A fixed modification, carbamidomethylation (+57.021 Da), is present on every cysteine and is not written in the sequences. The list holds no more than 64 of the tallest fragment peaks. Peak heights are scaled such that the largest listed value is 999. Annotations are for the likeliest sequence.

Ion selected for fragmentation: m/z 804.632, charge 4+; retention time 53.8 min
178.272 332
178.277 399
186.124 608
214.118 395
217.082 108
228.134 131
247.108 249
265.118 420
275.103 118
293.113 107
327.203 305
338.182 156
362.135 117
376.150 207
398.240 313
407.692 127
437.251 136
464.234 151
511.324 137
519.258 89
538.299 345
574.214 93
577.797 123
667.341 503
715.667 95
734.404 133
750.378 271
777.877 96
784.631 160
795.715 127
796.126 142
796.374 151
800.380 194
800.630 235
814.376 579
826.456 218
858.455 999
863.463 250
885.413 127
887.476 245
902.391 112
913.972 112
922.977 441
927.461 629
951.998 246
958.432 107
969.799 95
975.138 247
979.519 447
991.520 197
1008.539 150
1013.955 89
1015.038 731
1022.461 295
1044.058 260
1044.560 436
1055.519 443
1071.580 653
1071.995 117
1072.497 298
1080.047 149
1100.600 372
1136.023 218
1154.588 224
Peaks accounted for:
y2 +YR 338.182
y3 +V 437.251
y4 +T 538.299
y5 +E 667.341
y6 +M[+15.9949] 814.376
y6++ 407.692
y7 +L 927.461
y7++ 464.234
y8 +Q 1055.519
y9 +V 1154.588
y9++ 577.797
y17++ 1080.047
y23+++ 975.138
b2 +EY 293.113
y6-CH4SO 750.378
y7-CH4SO 863.463
y8-CH4SO 991.520
y8-H2O++ 519.258
b2-H2O 275.103
b3-H2O 362.135
b15-H2O++ 958.432
b16-H2O++ 1022.461
b17-H2O++ 1071.995
b18-H2O++ 1136.023
a2 265.118
precursor-NH3++++ 800.380
int(PYD) 376.150
precursor-NH3++++ iso1 800.630
Suggested sequence: EYSETFYHPYKPYDIQVQLM[+15.9949]ETVYR
Confidence in the match: 90%
Runners-up: none found
Chemical formula: C149H211N33O45S
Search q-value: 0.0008
Species: Saccharomyces cerevisiae
Order taken from the database: E1-Y2, S3-H8, P9-Q16, Y24-R25

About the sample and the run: The sample is from Saccharomyces cerevisiae. Experimental condition: material: purified proteins (cohesin, Tof1-Csm3, Chl1); treatment: with Mrc1; extract: size exclusion chromatography crosslink enrichment; fraction: SEC fraction 7. Digestion of the proteins employed trypsin. Acquisition was done on Orbitrap Fusion Lumos.